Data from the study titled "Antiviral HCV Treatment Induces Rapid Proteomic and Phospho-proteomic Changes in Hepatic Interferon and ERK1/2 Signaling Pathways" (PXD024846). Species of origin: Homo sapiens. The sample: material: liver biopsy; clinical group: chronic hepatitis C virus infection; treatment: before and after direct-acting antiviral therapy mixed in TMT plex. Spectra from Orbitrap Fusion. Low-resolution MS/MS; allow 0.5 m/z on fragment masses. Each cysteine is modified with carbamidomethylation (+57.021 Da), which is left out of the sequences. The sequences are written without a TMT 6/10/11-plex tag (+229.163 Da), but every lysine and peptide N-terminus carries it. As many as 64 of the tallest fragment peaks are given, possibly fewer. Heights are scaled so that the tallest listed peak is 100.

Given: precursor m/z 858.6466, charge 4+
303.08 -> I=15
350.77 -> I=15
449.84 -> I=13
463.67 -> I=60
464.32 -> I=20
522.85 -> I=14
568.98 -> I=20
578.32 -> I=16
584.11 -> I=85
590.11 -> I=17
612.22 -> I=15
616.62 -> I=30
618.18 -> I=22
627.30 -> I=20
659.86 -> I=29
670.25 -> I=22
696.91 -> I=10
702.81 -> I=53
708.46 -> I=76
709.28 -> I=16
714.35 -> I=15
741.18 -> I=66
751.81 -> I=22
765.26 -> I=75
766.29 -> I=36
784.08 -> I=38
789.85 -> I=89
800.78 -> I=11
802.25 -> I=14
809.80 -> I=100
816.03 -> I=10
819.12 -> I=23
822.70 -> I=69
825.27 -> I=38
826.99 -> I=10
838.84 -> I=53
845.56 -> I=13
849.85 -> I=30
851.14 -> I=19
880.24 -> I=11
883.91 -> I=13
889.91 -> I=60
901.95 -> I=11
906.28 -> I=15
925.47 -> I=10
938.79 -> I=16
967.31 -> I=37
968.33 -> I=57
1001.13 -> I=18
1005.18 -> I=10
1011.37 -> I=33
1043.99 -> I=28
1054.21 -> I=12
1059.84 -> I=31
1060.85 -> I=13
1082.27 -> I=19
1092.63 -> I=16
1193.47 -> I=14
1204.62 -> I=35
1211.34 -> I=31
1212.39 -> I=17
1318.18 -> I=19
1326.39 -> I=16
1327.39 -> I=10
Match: KLPEPLSWRS[Phospho]DEEDEDSDFGEEQR
How sure: 0.75
Other contenders: KLPEPLS[Phospho]WRSDEEDEDSDFGEEQR, probability 0.25
Same sequence; the site is what is uncertain.
Protein match: Glycerol-3-phosphate acyltransferase 1, mitochondrial (GPAM, Q9HCL2)
Residues: 679-702
Organism: Homo sapiens
Precursor neutral mass: 3430.557 Da
Fragment annotation for the first candidate:
- 303.08: y2
- 350.77: b2^2
- 463.67: b4^2
- 568.98: b6^2
- 612.22: b7^2
- 618.18: y5
- 659.86: b12^3
- 702.81: b13^3
- 708.46: b14-H3PO4^3
- 741.18: b14^3
- 765.26: y6
- 766.29: y6 M+1
- 789.85: b16-H3PO4^3
- 822.70: b16^3
- 880.24: y7
- 889.91: b18^3
- 938.79: b19^3
- 967.31: y8
- 968.33: b21-H3PO4^3
- 1011.37: b22-H3PO4^3 or y16^2
- 1043.99: b22^3
- 1082.27: y9
- 1193.47: y10-H2O
- 1204.62: y20-H3PO4^2 or y19^2
- 1211.34: y10
- 1212.39: y10 M+1
- 1318.18: y21^2
- 1326.39: y11
- 1327.39: y11 M+1